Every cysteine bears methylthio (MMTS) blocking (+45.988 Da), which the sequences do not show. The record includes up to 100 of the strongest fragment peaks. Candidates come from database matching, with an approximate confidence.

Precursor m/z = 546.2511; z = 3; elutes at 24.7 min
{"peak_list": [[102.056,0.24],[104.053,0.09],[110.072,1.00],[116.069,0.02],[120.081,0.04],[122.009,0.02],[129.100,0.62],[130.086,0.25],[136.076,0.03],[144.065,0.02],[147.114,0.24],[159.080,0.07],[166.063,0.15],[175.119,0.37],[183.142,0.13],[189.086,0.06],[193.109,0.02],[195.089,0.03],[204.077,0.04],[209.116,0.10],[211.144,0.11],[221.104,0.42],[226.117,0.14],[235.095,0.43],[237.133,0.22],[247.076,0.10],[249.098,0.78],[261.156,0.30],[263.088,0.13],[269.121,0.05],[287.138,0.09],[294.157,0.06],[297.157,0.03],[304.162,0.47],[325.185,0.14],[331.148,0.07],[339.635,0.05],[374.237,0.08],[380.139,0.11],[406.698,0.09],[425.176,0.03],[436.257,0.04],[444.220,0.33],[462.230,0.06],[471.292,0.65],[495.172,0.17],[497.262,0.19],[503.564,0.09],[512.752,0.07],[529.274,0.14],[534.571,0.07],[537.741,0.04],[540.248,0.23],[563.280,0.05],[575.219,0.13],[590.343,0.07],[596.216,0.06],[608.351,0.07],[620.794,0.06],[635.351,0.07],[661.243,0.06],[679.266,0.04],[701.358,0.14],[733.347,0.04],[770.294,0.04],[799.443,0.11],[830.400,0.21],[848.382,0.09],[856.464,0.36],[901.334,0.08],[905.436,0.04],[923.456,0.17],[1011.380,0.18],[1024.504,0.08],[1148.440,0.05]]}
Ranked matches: {"QHMDTTGEEHPLNK": "confident"}
Calculated mass: 1635.7311 Da
Error: +0.2 ppm
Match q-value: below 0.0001
Order taken from the database: H2-M3, G7-E9
Ions assigned:
| m/z | ion |
|---|---|
| 110.072 | immonium H |
| 249.098 | b2-NH3 |
| 471.292 | y4 |
| 129.100 | y1-H2O |
| 261.156 | y2 |
| 130.086 | y1-NH3 |
| 147.114 | y1 |
| 102.056 | immonium E |
| 540.248 | prec-H2O 3+ |
| 1011.380 | b9-H2O |
| 923.456 | y8 |
| 325.185 | int. PLN |
| 575.219 | b10-NH3 2+ |
| 211.144 | int. PL |
| 380.139 | b3-NH3 |
| 247.076 | int. MD |
| 503.564 | y13 3+ |
| 104.053 | immonium M |
| 374.237 | y3 |
| 1024.504 | y9 |
| 512.752 | y9 2+ |
| 608.351 | y5 |
| 462.230 | y8 2+ |
| 620.794 | y11 2+ |
| 596.216 | b5-NH3 |
| 563.280 | y10 2+ |
| 1148.440 | b10-H2O |

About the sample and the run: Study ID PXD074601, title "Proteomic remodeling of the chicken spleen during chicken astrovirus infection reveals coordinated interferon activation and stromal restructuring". The sample is from Gallus gallus. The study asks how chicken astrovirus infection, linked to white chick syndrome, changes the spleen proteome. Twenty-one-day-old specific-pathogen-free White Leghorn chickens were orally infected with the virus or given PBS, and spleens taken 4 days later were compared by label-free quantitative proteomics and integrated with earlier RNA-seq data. Sample details: strain: specific-pathogen-free White Leghorn; material: spleen; time: 4 days post-infection. Digest: trypsin. Instrument of acquisition: Q Exactive.